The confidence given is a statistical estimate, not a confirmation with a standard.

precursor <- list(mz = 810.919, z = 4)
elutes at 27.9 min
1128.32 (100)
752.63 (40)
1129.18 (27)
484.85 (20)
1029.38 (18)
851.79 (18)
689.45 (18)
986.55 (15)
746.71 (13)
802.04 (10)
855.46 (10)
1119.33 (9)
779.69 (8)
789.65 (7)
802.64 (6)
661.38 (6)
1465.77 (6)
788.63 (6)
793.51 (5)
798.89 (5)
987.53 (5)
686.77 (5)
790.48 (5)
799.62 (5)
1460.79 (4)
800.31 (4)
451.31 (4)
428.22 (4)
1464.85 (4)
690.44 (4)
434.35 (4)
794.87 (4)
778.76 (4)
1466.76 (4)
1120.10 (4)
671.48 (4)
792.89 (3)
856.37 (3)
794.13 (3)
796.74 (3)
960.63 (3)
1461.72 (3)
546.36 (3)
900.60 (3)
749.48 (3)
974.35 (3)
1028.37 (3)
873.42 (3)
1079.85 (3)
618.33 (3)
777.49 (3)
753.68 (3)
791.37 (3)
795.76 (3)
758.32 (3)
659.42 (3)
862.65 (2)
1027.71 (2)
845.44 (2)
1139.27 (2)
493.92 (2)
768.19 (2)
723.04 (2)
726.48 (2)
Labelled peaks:
y17++: 799.62
y21++: 1029.38
y23++: 1128.32
y23+++: 752.63
y26+++: 851.79
b1: 434.35
b3: 618.33
b4: 689.45
b6: 873.42
b7: 986.55
b6-H2O: 855.46
b20++ or y23-H2O++: 1119.33
b4 isotope: 690.44
b6-H2O isotope: 856.37
Putative IDs:
1. [TMTpro]-EPSAPSIPTPAYQSSPAGGHAPTPPTPAPR (90%)
Modifications: a TMTpro tag on the N-terminus
Elemental formula: C138[13C]7H223N37[15N]2O45
Calculated monoisotopic mass: 3239.6536 Da
Bonds covered: 7 of 29
Protein's organism: Homo sapiens
Precursor neutral mass: 3239.647 Da
Order not fixed by the main ion series: P2-S3, P5-S6, P8-T9, P10-Q13, S14-R30

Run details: In terms of species, the sample is from Homo sapiens. Trypsin digestion with RapiGest, TMTpro 16plex labelling, C18 SPE, Accucore150 column 180 min gradient, Orbitrap Fusion Lumos, MS3 TMT with real-time search. Recorded for this sample: strain: HEK293T; material: cultured cells; extract: AHA-labelled newly synthesized proteins, streptavidin enrichment. The digestion used trypsin. Fragmentation by CID; spectra measured on Orbitrap Fusion Lumos. Expect fragment mass errors of up to 0.5 m/z.